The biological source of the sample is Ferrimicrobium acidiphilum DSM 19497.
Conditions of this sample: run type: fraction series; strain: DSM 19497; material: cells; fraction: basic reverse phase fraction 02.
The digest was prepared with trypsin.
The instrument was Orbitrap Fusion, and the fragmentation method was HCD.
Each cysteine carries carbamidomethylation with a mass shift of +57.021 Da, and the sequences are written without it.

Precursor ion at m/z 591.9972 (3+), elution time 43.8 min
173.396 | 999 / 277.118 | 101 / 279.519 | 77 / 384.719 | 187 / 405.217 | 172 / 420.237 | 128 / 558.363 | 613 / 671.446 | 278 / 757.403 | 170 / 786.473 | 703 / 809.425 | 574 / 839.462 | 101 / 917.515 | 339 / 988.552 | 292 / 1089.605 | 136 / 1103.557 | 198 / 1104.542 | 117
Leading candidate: LSGAVGSLTAMDLGAVAIK
Certainty: 0.90
Modifications: none
Calculated mass: 1772.9706 Da
Precursor error: -0.5 ppm
Intensity explained: 47%
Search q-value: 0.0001
Fragment ions: 558.36: y6+; 671.45: y7+; 786.47: y8+; 839.46: b10-H2O+; 917.52: y9+; 988.55: y10+; 1089.61: y11+